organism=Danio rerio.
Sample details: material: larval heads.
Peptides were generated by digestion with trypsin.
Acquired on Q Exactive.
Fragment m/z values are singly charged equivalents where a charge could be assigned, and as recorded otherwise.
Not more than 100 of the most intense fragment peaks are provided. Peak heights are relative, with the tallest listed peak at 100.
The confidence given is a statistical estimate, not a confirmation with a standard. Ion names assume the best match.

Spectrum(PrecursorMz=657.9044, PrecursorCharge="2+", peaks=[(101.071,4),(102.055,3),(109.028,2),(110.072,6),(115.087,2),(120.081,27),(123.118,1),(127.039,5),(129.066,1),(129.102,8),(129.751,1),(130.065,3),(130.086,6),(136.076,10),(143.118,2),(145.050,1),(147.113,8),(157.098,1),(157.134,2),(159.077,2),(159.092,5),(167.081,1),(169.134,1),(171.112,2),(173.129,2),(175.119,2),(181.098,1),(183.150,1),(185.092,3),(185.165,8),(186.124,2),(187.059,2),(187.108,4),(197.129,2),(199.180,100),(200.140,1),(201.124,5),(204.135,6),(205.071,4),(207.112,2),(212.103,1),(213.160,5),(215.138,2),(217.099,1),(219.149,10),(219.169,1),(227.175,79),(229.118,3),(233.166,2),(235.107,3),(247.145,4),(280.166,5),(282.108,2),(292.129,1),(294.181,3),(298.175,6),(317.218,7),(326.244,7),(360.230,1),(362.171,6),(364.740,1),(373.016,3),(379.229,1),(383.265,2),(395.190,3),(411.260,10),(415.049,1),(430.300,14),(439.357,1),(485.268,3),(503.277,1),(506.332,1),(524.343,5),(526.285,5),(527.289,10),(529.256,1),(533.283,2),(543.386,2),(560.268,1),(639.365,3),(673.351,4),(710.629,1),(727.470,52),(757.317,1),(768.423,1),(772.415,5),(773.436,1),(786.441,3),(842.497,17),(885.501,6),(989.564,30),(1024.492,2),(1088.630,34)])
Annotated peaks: immonium F (120.081), y1-H2O (129.102), y1-NH3 (130.086), LG-CO internal (143.118), y1 (147.113), PS-CO internal (157.098), PS-H2O internal (167.081), LG internal (171.112), SI-CO internal (173.129), PS internal (185.092), IV-CO internal (185.165), y2-H2O (186.124), y2-NH3 (187.108), a2 (199.180), SI internal (201.124), y2 (204.135), IV internal (213.160), VF-CO internal (219.149), b2 (227.175), VF internal (247.145), PSI-H2O internal (280.166), PSI internal (298.175), y3 (317.218), b3 (326.244), IVF internal (360.230), VFD internal (362.171), PSIL internal (411.260), y4 (430.300), PSILL internal (524.343), y5 (543.386), y7 (727.470), b7 (772.415), y8 (842.497), b8 (885.501), y9 (989.564), y10 (1088.630)
Best hit: IIVFDPSILLGK
Estimated probability: 99%
Elemental formula: C64H107N13O16 | Matched intensity: 77% | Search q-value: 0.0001 | Order not fixed by the main ion series: P6-S7